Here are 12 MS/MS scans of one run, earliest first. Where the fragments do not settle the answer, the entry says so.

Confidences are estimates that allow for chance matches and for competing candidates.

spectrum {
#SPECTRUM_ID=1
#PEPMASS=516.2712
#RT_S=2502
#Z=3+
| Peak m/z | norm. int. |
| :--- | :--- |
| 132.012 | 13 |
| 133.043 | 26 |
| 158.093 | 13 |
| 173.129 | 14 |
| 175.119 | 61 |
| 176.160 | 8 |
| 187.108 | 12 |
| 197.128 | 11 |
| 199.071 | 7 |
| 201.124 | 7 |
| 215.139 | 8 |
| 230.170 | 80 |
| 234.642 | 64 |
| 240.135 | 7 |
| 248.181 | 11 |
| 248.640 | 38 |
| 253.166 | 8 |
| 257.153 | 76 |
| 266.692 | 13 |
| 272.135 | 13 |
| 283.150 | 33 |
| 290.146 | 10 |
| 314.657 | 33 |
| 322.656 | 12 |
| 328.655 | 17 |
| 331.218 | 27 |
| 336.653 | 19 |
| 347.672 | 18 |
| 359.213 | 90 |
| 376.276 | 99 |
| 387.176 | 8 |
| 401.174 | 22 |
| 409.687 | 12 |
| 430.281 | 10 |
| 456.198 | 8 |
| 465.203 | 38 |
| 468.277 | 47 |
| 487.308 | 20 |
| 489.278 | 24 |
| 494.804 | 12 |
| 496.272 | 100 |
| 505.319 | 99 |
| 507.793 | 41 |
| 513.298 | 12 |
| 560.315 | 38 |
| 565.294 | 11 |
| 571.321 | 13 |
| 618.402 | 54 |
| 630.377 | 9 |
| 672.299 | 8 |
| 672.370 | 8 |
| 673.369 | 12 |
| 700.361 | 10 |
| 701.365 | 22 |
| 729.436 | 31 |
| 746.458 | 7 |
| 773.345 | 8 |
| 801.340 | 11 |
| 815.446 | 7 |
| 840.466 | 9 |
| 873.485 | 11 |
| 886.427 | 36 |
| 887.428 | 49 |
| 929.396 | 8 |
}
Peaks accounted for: none
Suggested sequence: no confident match
Measured neutral mass: 1545.792 Da

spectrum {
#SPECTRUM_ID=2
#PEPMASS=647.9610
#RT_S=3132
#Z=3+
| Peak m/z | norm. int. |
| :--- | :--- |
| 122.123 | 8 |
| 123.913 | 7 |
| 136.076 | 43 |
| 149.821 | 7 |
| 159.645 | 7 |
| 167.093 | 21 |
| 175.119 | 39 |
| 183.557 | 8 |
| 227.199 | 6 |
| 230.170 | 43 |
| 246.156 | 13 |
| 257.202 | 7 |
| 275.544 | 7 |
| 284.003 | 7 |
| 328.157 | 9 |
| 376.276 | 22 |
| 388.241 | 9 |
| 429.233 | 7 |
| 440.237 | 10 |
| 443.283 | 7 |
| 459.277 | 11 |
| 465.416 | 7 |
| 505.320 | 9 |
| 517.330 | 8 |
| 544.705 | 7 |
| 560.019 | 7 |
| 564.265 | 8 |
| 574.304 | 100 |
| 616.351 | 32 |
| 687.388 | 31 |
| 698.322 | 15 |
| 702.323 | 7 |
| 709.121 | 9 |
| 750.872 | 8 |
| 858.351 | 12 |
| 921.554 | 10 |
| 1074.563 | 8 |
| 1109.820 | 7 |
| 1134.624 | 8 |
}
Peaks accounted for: 175.119 is y1+ +R, 246.156 is y2+ +A, 440.237 is y3+ +H[Carbamidomethyl], 698.322 is y5+ +EE, 858.351 is y6+ +C[Carbamidomethyl], 388.241 is b2+ +[TMT6plex]-AS, 459.277 is b3+ +A, 574.304 is b4+ +D, 687.388 is b5+ +L, 136.076 is Y immonium, 230.170 is cleaved tag
Suggested sequence: [TMT6plex]-ASADLM[Oxidation]SYC[Carbamidomethyl]EEH[Carbamidomethyl]AR
Reliability: 75%
Measured neutral mass: 1940.861 Da

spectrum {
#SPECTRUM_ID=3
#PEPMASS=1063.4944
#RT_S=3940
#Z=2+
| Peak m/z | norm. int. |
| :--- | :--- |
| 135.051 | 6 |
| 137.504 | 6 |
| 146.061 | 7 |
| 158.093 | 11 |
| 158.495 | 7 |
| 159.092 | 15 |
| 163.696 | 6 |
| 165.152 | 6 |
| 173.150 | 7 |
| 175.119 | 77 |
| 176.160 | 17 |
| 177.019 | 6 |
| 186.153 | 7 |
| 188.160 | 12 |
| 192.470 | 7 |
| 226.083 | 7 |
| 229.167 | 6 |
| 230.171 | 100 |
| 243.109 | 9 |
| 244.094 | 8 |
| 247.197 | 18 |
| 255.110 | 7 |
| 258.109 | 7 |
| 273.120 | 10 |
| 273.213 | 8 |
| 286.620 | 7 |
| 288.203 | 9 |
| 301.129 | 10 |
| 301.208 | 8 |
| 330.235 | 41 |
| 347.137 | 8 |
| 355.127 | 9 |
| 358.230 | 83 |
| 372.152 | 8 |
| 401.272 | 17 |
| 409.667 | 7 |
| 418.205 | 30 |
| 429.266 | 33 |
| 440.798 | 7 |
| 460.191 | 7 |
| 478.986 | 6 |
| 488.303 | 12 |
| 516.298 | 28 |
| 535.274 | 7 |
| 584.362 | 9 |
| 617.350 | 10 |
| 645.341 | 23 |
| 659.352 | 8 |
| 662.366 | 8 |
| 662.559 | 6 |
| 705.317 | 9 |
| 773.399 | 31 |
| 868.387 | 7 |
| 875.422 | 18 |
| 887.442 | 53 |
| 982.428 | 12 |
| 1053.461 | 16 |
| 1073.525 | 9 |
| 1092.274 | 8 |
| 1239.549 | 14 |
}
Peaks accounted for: 175.119 is y1+ +R, 418.205 is y3+ +QN[Deamidated], 705.317 is y6+ +SAE, 868.387 is y7+ +Y, 982.428 is y8+ +N, 1053.461 is y9+ +A, 1239.549 is y10+ +W, 358.230 is b1+ +[TMT6plex]-Q, 429.266 is b2+ +A, 516.298 is b3+ +S, 645.341 is b4+ +E, 773.399 is b5+ +Q, 887.442 is b6+ +N, 1073.525 is b7+ +W, 158.093 is y1-NH3+, 273.120 is y2-NH3+, 330.235 is a1+, 401.272 is a2+, 488.303 is a3+, 617.350 is a4+, 243.109 is int QN, 244.094 is int QN[Deamidated], 258.109 is int EQ, 301.129 is int NW, 372.152 is int EQN, 159.092 is W immonium, 230.171 is cleaved tag
Suggested sequence: [TMT6plex]-QASEQNWANYSAEQN[Deamidated]R
Reliability: 98%
Modified residues: a TMT 6/10/11-plex tag on the N-terminus and deamidation on N15; Calculated mass: 2124.9664 Da; Bond coverage: 12 of 15; Protein: Gap junction alpha-1 protein (Gja1, P23242); Measured neutral mass: 2124.974 Da; Order taken from the database: S11-E13, Q14-N15

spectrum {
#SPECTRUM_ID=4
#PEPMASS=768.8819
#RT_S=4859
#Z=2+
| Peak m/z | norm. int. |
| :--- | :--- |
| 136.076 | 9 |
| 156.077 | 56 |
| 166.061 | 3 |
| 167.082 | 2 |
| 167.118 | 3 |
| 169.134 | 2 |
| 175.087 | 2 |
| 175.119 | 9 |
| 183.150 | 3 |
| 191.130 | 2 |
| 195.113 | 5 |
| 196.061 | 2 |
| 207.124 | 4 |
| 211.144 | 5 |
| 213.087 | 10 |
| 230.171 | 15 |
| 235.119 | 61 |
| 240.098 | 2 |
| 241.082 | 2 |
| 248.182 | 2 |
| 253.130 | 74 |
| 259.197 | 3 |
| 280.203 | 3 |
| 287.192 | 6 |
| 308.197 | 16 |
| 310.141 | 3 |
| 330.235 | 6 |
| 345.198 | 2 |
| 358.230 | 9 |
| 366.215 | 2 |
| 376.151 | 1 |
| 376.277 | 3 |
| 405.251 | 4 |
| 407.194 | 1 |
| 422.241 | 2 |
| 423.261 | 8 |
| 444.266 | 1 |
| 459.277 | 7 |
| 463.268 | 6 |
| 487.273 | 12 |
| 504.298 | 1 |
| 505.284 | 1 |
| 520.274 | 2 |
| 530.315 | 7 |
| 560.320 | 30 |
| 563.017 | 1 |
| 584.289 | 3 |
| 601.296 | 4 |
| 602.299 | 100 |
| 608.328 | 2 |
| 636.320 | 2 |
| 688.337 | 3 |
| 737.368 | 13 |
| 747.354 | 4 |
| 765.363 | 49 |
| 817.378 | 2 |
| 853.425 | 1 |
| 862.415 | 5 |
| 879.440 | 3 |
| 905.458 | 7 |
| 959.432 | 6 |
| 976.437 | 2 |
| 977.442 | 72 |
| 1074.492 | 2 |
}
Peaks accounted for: 156.077 is y1+ +H, 253.130 is y2+ +P, 366.215 is y3+ +L, 463.268 is y4+ +P, 560.320 is y5+ +P, 287.192 is b1+ +[TMT6plex]-G, 358.230 is b2+ +A, 487.273 is b3+ +E, 602.299 is b4+ +D, 765.363 is b5+ +Y, 862.415 is b6+ +P, 977.442 is b7+ +D, 1074.492 is b8+ +P, 235.119 is y2-H2O+, 584.289 is b4-H2O+, 747.354 is b5-H2O+, 959.432 is b7-H2O+, 259.197 is a1+, 330.235 is a2+, 459.277 is a3+, 737.368 is a5+, 167.118 is int PP-CO, 183.150 is int PL-CO, 195.113 is int PP, 211.144 is int PL, 213.087 is int PD, 308.197 is int PPL, 310.141 is int PDP, 376.151 is int DYP, 405.251 is int PPLP, 407.194 is int PDPP, 520.274 is int PDPPL, 136.076 is Y immonium, 230.171 is cleaved tag
Suggested sequence: [TMT6plex]-GAEDYPDPPLPH
Reliability: 99%
Modified residues: a TMT 6/10/11-plex tag on the N-terminus; Calculated mass: 1535.7459 Da; Bond coverage: 11 of 11; Protein: Sorbin and SH3 domain-containing protein 2 (Sorbs2, Q3UTJ2); Measured neutral mass: 1535.749 Da; Peptide ends: one end was not made by the enzyme; Order taken from the database: none

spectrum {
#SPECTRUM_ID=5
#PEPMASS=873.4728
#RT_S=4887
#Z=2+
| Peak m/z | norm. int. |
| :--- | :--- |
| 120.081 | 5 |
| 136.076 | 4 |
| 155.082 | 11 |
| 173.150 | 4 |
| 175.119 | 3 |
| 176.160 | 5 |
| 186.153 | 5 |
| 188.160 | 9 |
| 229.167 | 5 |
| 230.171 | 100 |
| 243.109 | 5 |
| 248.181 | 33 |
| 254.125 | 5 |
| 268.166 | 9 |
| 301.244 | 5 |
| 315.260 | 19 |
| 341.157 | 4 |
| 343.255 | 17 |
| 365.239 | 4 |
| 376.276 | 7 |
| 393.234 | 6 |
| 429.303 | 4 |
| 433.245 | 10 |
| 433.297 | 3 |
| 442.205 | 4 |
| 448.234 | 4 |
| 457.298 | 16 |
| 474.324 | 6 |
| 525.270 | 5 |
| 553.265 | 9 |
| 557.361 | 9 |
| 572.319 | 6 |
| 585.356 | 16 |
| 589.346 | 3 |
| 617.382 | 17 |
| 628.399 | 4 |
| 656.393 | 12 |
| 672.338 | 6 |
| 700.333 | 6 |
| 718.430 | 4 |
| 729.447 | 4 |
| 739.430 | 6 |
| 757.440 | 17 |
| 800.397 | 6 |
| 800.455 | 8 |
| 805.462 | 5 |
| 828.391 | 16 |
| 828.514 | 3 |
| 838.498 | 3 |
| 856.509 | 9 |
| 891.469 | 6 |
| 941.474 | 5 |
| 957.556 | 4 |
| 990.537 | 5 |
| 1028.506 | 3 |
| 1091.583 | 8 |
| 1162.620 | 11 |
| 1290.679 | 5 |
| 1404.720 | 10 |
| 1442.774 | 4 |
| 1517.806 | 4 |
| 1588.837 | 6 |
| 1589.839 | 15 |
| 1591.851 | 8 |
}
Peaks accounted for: 376.276 is y1+ +K[TMT6plex], 433.297 is y2+ +G, 617.382 is y4+ +PS, 718.430 is y5+ +T, 805.462 is y6+ +S, 393.234 is b1+ +[TMT6plex]-Y, 553.265 is b2+ +C[Carbamidomethyl], 700.333 is b3+ +F, 828.391 is b4+ +Q, 941.474 is b5+ +I, 1028.506 is b6+ +S, 365.239 is a1+, 525.270 is a2+, 672.338 is a3+, 800.397 is a4+, 120.081 is F immonium, 136.076 is Y immonium, 230.171 is cleaved tag
Suggested sequence: [TMT6plex]-YC[Carbamidomethyl]FQISTPSGK[TMT6plex]
Reliability: 99%
Modified residues: a TMT 6/10/11-plex tag on the N-terminus, carbamidomethylation on C2 and a TMT 6/10/11-plex tag on K11; Calculated mass: 1744.9224 Da; Bond coverage: 9 of 10; Protein: DCC-interacting protein 13-beta (Appl2, Q8K3G9); Measured neutral mass: 1744.931 Da; Order taken from the database: P8-S9

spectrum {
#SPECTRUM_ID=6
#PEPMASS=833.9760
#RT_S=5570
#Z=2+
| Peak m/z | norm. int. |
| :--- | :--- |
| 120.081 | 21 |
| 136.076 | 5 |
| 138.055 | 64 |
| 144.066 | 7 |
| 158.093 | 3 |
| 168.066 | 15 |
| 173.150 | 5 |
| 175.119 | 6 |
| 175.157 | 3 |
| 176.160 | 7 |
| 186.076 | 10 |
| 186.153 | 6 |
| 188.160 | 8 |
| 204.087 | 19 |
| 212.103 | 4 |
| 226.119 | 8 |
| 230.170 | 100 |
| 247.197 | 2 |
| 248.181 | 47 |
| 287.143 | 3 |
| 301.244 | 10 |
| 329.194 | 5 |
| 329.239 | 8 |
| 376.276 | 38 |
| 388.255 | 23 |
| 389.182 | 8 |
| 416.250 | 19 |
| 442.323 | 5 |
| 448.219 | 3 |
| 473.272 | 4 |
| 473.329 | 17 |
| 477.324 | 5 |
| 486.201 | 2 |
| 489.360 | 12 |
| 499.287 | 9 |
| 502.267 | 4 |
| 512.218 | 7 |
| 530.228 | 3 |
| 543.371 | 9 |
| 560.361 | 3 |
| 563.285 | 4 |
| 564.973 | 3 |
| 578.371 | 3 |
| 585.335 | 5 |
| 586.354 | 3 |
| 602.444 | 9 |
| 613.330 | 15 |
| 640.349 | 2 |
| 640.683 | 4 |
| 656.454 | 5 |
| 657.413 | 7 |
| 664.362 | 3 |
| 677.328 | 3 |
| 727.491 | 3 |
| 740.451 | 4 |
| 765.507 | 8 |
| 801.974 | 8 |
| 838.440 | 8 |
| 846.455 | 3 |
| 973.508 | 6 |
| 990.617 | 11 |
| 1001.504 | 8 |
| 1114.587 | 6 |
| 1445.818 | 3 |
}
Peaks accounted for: 376.276 is y1+ +K[TMT6plex], 489.360 is y2+ +I, 602.444 is y3+ +L, 765.507 is y4+ +Y, 990.617 is y6+ +PQ, 416.250 is b1+ +[TMT6plex]-W, 563.285 is b2+ +M[Oxidation], 677.328 is b3+ +N, 499.287 is b2-CH4SO+, 613.330 is b3-CH4SO+, 838.440 is b5-CH4SO+, 1001.504 is b6-CH4SO+, 1114.587 is b7-CH4SO+, 388.255 is a1+, 801.974 is prec-CH4SO++, 136.076 is Y immonium, 230.170 is cleaved tag
Suggested sequence: [TMT6plex]-WM[Oxidation]NPQYLIK[TMT6plex]
Reliability: 99%
Modified residues: a TMT 6/10/11-plex tag on the N-terminus, oxidation on M2 and a TMT 6/10/11-plex tag on K9; Calculated mass: 1665.9318 Da; Bond coverage: 7 of 8; Measured neutral mass: 1665.937 Da; Peptide ends: one end was not made by the enzyme; Order taken from the database: P4-Q5

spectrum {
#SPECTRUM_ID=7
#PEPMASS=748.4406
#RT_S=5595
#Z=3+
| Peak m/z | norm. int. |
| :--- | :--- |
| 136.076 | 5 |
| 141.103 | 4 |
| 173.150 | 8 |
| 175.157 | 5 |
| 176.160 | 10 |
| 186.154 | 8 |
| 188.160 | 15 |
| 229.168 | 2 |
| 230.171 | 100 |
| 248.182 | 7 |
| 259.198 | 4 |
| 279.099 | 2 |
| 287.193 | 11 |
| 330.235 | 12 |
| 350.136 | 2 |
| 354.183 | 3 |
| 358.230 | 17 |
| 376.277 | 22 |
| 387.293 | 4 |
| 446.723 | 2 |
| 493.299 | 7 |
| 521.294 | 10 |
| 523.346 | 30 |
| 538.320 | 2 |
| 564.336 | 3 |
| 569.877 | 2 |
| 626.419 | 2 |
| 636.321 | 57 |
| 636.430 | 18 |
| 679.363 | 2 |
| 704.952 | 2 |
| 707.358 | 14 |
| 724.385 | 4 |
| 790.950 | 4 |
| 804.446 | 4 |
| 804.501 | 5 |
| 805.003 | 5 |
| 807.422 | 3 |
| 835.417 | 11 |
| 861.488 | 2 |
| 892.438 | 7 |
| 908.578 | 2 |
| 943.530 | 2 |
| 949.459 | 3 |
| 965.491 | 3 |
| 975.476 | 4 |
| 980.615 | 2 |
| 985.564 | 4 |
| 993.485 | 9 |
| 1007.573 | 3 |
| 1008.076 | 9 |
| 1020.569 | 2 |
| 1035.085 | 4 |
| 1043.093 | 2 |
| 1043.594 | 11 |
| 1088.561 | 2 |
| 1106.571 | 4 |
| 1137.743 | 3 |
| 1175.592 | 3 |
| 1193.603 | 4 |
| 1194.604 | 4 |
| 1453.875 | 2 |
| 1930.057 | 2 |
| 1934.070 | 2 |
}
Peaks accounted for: none
Suggested sequence: unidentified
Measured neutral mass: 2242.300 Da

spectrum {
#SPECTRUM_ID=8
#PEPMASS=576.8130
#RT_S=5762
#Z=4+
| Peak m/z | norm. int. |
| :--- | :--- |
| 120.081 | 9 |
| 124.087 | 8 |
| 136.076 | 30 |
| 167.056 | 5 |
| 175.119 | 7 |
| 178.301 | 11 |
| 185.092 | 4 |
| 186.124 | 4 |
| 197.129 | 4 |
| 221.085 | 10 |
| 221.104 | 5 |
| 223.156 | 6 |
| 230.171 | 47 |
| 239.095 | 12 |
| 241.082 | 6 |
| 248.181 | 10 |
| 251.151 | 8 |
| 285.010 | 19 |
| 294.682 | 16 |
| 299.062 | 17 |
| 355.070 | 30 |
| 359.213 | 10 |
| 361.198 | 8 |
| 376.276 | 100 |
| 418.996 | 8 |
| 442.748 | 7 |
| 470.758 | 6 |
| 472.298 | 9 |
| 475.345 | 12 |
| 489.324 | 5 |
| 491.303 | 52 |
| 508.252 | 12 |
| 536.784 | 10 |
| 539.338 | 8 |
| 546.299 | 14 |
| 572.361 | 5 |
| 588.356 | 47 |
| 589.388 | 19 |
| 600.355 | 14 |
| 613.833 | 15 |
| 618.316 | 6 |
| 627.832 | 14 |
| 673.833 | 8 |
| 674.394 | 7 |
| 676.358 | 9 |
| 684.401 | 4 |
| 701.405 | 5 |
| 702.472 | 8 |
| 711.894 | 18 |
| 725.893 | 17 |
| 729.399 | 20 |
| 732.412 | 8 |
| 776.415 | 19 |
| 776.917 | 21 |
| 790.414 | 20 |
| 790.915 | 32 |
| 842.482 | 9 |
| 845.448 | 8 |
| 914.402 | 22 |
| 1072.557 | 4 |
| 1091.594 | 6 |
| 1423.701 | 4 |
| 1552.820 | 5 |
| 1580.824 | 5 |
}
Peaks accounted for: none
Suggested sequence: no reliable match
Measured neutral mass: 2303.223 Da

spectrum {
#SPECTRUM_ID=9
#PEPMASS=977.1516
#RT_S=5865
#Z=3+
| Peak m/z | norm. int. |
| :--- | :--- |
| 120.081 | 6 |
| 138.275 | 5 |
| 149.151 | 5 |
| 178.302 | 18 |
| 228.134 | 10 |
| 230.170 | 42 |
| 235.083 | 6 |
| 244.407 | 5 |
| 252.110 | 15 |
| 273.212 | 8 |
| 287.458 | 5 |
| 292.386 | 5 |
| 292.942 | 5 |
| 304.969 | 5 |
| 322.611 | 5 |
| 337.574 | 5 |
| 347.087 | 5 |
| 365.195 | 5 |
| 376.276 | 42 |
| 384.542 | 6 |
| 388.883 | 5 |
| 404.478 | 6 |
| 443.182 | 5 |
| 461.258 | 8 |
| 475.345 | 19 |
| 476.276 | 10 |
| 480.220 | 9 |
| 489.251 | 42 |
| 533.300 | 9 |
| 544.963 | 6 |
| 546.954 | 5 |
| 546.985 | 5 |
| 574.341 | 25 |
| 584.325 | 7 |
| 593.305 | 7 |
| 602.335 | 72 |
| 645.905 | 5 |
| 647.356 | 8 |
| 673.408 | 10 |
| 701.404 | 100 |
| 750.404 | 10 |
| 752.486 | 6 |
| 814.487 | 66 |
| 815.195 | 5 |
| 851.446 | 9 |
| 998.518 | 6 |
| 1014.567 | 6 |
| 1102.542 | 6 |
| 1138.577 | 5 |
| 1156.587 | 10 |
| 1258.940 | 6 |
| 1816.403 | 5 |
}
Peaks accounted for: 376.276 is y1+ +K[TMT6plex], 475.345 is y2+ +V, 750.404 is y4+ +C[Carbamidomethyl]D, 851.446 is y5+ +T, 998.518 is y6+ +F, 1156.587 is y8+ +GT, 489.251 is b3+ +[TMT6plex]-DGS, 602.335 is b4+ +I, 701.404 is b5+ +V, 814.487 is b6+ +I, 476.276 is b7++ +H, 533.300 is b8++ +N, 647.356 is b10++ +LD, 1138.577 is y8-H2O+, 584.325 is b4-H2O+, 461.258 is a3+, 574.341 is a4+, 673.408 is a5+, 228.134 is int NL, 252.110 is int HN, 365.195 is int IHN, 480.220 is int HNLD, 120.081 is F immonium, 230.170 is cleaved tag
Suggested sequence: [TMT6plex]-DGSIVIHNLDYSDN[Deamidated]GTFTC[Carbamidomethyl]DVK[TMT6plex]
Reliability: 90%
Modified residues: a TMT 6/10/11-plex tag on the N-terminus, deamidation on N14, carbamidomethylation on C19 and a TMT 6/10/11-plex tag on K22; Calculated mass: 2928.4217 Da; Bond coverage: 13 of 21; Protein: Myelin protein P0 (Mpz, P27573); Measured neutral mass: 2928.433 Da; Order taken from the database: D1-S3, L9-D10, Y11-N14, G15-T16, C19-D20

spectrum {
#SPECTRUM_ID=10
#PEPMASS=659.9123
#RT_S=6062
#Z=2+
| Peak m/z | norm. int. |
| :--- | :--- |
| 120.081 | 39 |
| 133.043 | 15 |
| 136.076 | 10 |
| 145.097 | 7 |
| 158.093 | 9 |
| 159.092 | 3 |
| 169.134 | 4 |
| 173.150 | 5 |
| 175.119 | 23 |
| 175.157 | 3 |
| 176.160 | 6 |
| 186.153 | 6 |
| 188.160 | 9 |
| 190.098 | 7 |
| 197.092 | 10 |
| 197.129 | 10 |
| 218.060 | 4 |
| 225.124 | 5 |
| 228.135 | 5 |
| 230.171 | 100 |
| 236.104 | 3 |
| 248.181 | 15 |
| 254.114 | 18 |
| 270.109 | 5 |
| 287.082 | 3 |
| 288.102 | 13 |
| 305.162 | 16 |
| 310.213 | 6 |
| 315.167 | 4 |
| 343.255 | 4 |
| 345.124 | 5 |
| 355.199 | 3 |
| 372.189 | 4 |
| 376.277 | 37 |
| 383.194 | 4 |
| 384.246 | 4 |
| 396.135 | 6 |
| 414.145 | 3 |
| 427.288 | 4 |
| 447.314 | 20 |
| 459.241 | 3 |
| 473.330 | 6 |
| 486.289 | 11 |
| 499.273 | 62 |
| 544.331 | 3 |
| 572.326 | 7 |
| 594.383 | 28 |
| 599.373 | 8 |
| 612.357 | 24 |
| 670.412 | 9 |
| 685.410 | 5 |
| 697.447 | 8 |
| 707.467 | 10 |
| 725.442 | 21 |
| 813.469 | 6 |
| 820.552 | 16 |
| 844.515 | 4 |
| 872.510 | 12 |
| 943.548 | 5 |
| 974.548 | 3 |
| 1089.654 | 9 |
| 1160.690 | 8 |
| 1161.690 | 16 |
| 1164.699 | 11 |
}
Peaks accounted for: 376.277 is y1+ +K[TMT6plex], 447.314 is y2+ +A, 594.383 is y3+ +F, 707.467 is y4+ +I, 820.552 is y5+ +L, 384.246 is b2+ +[TMT6plex]-PG, 499.273 is b3+ +D, 612.357 is b4+ +L, 725.442 is b5+ +I, 872.510 is b6+ +F, 943.548 is b7+ +A, 697.447 is a5+, 844.515 is a6+, 120.081 is F immonium, 230.171 is cleaved tag
Suggested sequence: [TMT6plex]-PGDLIFAK[TMT6plex]
Reliability: 99%
Modified residues: a TMT 6/10/11-plex tag on the N-terminus and a TMT 6/10/11-plex tag on K8; Calculated mass: 1317.8062 Da; Bond coverage: 6 of 7; Protein: PC4 and SFRS1-interacting protein (Psip1, Q99JF8); Measured neutral mass: 1317.810 Da; Order taken from the database: P1-G2

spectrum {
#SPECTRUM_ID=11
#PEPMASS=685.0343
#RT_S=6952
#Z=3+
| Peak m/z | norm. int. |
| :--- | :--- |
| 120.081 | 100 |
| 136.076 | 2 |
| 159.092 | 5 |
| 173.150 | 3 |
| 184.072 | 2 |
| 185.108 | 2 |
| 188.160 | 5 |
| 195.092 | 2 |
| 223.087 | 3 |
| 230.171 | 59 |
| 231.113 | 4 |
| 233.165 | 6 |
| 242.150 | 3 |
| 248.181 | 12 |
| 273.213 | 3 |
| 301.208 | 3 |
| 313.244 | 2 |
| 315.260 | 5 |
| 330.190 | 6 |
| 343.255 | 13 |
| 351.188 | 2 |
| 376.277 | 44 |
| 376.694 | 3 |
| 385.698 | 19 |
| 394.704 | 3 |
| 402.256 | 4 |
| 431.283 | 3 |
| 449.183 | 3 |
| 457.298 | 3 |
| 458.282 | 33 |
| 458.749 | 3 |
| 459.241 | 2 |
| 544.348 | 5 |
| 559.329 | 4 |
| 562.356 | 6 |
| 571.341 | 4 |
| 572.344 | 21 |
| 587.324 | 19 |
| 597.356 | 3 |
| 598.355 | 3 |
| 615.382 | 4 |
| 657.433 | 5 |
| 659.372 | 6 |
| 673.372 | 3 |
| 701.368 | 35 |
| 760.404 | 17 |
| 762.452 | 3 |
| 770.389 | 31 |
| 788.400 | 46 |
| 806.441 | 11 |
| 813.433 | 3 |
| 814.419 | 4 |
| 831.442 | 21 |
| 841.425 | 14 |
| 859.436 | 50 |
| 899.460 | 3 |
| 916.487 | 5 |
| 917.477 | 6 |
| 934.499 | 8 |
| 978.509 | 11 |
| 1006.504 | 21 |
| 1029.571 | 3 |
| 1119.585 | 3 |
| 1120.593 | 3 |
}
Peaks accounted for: 376.277 is y1+ +K[TMT6plex], 562.356 is y2+ +W, 659.372 is y3+ +N[Ammonia-loss], 330.190 is y3++, 806.441 is y4+ +F, 934.499 is y5+ +Q, 343.255 is b1+ +[TMT6plex]-L, 458.282 is b2+ +D, 587.324 is b3+ +E, 701.368 is b4+ +N, 788.400 is b5+ +S, 859.436 is b6+ +A, 1006.504 is b7+ +F, 1119.585 is b8+ +L, 544.348 is y2-H2O+, 917.477 is y5-NH3+, 459.241 is y5-NH3++, 770.389 is b5-H2O+, 841.425 is b6-H2O+, 315.260 is a1+, 559.329 is a3+, 673.372 is a4+, 760.404 is a5+, 831.442 is a6+, 978.509 is a7+, 242.150 is int LQ, 120.081 is F immonium, 159.092 is W immonium, 230.171 is cleaved tag, 1120.593 is b8+ M+1
Suggested sequence: [TMT6plex]-LDENSAFLQFN[Ammonia-loss]WK[TMT6plex]
Reliability: 75%
Measured neutral mass: 2052.081 Da

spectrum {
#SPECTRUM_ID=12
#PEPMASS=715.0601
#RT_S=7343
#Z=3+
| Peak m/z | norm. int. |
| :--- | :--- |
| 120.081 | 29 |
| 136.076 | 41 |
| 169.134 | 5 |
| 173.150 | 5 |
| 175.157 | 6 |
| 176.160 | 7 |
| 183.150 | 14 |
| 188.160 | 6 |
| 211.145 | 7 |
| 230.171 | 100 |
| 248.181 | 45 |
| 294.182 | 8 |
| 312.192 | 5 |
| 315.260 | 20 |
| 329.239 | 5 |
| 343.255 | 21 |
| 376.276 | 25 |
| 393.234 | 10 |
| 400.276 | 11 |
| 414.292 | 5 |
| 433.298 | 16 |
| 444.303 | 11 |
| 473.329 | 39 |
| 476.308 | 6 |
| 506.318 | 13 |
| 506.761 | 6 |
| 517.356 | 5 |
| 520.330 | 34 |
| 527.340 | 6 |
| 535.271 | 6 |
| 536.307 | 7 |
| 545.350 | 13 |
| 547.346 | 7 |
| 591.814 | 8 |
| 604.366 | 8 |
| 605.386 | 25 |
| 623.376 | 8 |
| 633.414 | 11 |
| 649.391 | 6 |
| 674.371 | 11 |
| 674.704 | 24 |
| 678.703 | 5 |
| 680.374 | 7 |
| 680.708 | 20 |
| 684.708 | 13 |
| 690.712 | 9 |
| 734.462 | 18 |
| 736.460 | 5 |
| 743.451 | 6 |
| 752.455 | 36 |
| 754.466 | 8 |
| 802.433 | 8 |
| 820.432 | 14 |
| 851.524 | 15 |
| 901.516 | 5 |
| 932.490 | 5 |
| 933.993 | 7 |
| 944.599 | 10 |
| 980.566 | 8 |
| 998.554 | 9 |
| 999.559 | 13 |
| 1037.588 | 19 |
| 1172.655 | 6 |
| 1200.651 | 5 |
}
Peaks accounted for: 376.276 is y1+ +K[TMT6plex], 536.307 is y2+ +C[Carbamidomethyl], 649.391 is y3+ +L, 329.239 is b1+ +[TMT6plex]-V, 476.308 is b2+ +F, 623.376 is b3+ +F, 736.460 is b4+ +L, 998.554 is b6+ +FD, 120.081 is F immonium, 230.171 is cleaved tag, 999.559 is b6+ M+1
Suggested sequence: [TMT6plex]-VFFLFDHQMVLC[Carbamidomethyl]K[TMT6plex] with an M+1 precursor
Reliability: 70%
Lower-ranked matches: [TMT6plex]-VFFLFDHQ[Deamidated]MVLC[Carbamidomethyl]K[TMT6plex] (confidence 5%)
The 1 Da shift has two readings: isotope or deamidation.
Measured neutral mass: 2142.158 Da (M+1 peak)

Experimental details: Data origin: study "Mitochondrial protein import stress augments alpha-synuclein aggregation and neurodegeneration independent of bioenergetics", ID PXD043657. This one is from Mus musculus. Recorded for this sample: material: spinal cord, Triton X-100 insoluble fraction; extract: 0.5% Triton X-100 insoluble fraction. The protease here was trypsin. The data come from Orbitrap Fusion Lumos.